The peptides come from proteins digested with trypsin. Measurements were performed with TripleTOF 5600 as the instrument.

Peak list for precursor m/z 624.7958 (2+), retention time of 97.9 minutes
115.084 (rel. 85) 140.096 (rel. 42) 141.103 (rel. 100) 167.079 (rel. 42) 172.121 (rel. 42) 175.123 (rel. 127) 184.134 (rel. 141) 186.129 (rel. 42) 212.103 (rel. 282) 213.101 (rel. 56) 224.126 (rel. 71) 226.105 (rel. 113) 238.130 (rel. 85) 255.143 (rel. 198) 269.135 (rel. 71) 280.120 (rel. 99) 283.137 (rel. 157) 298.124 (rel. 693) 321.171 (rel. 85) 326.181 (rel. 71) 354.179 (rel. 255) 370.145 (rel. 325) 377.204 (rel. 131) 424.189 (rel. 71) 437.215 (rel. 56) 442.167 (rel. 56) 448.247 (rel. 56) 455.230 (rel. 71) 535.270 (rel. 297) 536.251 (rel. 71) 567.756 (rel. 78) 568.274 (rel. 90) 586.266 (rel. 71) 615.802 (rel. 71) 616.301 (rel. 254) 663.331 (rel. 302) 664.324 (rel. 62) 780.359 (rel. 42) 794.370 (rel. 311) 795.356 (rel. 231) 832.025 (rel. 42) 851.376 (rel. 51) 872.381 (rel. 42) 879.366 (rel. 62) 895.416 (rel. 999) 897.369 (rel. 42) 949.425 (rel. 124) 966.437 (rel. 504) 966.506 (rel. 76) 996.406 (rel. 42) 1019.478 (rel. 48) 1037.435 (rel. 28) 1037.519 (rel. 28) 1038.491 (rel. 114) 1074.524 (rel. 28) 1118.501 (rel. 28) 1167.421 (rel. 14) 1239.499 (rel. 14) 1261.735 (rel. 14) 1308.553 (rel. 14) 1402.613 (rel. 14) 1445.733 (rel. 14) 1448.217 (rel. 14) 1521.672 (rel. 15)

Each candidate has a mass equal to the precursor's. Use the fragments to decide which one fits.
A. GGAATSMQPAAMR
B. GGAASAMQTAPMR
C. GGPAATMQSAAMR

Result: C, GGPAATMQSAAMR. Counting the matched b and y ions gives 2 for A, 0 for B and 12 for C.

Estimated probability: 0.99
Peak identities:
y8: 895.416
y9: 966.437
y7: 794.370
y6: 663.331
y5: 535.270
b3: 212.103
b5: 354.179
b4: 283.137
y3: 377.204
y1: 175.123
y9-NH3: 949.425
b7: 586.266
b6: 455.230
precursor-H2O++: 615.802
b6-H2O: 437.215
y10-H2O: 1019.478
b10: 872.381